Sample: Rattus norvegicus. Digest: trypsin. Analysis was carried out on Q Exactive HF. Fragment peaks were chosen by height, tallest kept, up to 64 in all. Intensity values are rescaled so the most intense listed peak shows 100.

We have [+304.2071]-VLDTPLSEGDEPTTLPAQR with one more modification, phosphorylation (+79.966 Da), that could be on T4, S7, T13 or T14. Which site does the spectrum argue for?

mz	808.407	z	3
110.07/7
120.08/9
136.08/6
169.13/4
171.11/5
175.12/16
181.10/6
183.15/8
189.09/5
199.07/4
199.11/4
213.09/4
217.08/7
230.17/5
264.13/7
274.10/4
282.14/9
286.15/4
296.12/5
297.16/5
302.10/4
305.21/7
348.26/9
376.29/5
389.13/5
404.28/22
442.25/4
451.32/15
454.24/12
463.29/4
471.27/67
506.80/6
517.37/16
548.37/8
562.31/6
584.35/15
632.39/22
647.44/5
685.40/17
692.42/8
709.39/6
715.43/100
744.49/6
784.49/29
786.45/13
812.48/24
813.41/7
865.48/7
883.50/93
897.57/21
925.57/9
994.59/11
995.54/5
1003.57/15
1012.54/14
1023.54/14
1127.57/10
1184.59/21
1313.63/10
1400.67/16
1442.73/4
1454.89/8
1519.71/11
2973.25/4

The modification is on T4: [+304.2071]-VLDT[+79.9663]PLSEGDEPTTLPAQR. Take b4 at 813.41, b6 at 1023.54 and y13 at 1400.67: this evidence fits T4 and not S7. Compatible with y8 at 883.50, y11 at 1184.59 and y13 at 1400.67: T4. Not compatible: T13. Supporting ion data: y6 at 685.40, y8 at 883.50 and y11 at 1184.59. Fit: T4, not T14.

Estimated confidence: 0.99
Annotated peaks:
y1: 175.12
y4: 471.27
y5: 584.35
y6: 685.40
y7: 786.45
y8: 883.50
y8++: 442.25
y9: 1012.54
y10: 1127.57
y11: 1184.59
y12: 1313.63
y13: 1400.67
b1: 404.28
b2: 517.37
b3: 632.39
b4: 813.41
b6: 1023.54
y2-NH3: 286.15
y4-NH3: 454.24
y8-H2O: 865.48
b4-H3PO4: 715.43
b5-H3PO4: 812.48
b6-H3PO4: 925.57
b11-H3PO4: 1442.73
a1: 376.29
a6: 995.54
internal-PT-CO: 171.11
internal-PT-H2O: 181.10
internal-SE-CO: 189.09
internal-SE-H2O: 199.07
internal-PT: 199.11
internal-SE: 217.08
internal-SEG: 274.10
internal-PAQ: 297.16
internal-EGD: 302.10
internal-SEGD: 389.13
tag ion: 305.21